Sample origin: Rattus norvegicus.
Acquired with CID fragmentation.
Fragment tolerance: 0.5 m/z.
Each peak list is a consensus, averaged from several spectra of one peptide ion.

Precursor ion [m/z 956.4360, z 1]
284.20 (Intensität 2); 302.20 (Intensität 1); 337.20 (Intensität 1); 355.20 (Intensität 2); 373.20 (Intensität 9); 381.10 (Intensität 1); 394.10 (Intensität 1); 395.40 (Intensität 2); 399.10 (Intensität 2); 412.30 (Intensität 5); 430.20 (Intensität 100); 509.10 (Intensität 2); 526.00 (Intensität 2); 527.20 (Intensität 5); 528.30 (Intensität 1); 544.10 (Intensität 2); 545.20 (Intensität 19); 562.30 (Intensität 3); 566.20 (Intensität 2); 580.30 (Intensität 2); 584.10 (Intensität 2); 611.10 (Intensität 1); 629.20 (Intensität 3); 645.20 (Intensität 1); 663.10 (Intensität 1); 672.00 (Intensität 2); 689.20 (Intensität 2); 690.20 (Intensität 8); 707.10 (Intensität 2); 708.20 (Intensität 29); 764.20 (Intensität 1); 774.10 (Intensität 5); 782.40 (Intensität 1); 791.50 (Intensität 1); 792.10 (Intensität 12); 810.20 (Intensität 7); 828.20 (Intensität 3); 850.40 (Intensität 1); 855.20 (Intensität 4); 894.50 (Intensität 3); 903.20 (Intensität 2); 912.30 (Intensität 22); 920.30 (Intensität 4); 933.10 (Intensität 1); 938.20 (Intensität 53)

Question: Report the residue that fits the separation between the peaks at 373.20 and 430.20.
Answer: Between the peaks lies a gap of 57.00, matching glycine (G), for which the residue mass is 57.02.

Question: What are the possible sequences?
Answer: TFYDGPEK
Probability: 0.99

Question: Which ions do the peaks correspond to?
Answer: 373.20 y3 | 430.20 y4 | 545.20 y5 | 708.20 y6 | 690.20 y6-H2O | 566.20 b5-H2O | 792.10 b7-H2O | 938.20 precursor-H2O

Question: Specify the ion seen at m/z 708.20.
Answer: The ion y6 gives the peak at m/z 708.20; it corresponds to the last 6 residues (YDGPEK), charge 1+.

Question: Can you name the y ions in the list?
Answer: y3, y4, y5 and y6.

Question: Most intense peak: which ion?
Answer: Peak at m/z 430.20, assigned y4: the last 4 residues (GPEK), charge 1+.